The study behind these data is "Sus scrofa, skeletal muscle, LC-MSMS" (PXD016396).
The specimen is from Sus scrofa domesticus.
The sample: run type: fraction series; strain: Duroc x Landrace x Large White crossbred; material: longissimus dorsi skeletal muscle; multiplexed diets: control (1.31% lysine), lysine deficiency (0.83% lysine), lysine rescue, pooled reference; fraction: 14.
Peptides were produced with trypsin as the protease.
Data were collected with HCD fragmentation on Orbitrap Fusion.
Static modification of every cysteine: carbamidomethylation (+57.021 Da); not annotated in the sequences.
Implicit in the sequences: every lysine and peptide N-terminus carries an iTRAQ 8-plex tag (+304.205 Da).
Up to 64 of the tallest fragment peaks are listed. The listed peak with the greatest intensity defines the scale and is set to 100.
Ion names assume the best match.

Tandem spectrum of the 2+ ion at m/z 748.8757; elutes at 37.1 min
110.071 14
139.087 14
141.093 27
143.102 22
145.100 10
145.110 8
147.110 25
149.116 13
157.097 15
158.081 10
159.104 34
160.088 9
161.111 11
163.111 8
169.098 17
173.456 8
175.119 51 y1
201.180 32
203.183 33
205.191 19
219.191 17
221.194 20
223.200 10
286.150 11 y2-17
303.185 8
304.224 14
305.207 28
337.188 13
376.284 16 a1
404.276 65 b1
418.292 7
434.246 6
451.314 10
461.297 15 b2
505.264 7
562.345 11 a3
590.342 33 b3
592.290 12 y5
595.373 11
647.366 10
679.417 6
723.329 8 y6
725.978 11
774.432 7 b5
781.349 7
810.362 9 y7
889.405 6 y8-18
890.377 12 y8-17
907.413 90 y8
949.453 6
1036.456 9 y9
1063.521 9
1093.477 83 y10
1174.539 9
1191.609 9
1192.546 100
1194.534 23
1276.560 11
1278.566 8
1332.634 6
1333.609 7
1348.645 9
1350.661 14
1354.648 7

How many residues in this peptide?
Length: 11 residues.

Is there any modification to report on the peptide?
Negative.

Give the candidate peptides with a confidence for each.
  VGEPSMSAMQR 99%

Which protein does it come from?
Actinin alpha 3 (ACTN3, A0A5G2QU26), residues 318 to 328; number of other genes with the same peptide: 15.